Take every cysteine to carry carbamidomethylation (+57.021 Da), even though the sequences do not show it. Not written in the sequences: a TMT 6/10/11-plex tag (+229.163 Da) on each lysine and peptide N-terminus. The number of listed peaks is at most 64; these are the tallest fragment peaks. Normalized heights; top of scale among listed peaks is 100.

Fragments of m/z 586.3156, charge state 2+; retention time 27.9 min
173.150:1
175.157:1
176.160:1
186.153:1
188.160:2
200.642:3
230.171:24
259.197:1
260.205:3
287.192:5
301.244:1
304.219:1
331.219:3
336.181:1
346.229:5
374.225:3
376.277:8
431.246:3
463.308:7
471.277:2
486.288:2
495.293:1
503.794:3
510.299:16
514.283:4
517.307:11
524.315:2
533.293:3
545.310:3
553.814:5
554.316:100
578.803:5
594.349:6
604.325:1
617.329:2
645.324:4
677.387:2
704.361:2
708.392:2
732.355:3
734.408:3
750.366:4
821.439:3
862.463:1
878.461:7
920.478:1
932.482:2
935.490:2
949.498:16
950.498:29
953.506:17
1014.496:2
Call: GSGM(ox)MSK 0.85
Formula: C42[13C]8H88N10[15N]2O15S2; Theoretical neutral mass: 1170.6143 Da; Error: +2.0 ppm; Matched intensity: 54%; Cleavages seen: 6 of 6; Protein: Calretinin (Calb2, Q08331); Order taken from the database: none
Assigned peaks:
376.277: y(1)
463.308: y(2)
594.349: y(3)
287.192: b(1)
374.225: b(2)
431.246: b(3)
677.387: y(4)-CH4SO
734.408: y(5)-CH4SO
821.439: y(6)-CH4SO
514.283: b(4)-CH4SO
645.324: b(5)-CH4SO
732.355: b(6)-CH4SO
259.197: a(1)
346.229: a(2)
554.316: prec-CH4SO(2+)
230.171: cleaved tag

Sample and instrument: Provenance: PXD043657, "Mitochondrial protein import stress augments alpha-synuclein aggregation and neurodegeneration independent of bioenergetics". Species of origin: Mus musculus. Sample details: material: spinal cord, Triton X-100 insoluble fraction; extract: 0.5% Triton X-100 insoluble fraction. The digest was prepared with trypsin. What were the spectra measured on? Orbitrap Fusion Lumos.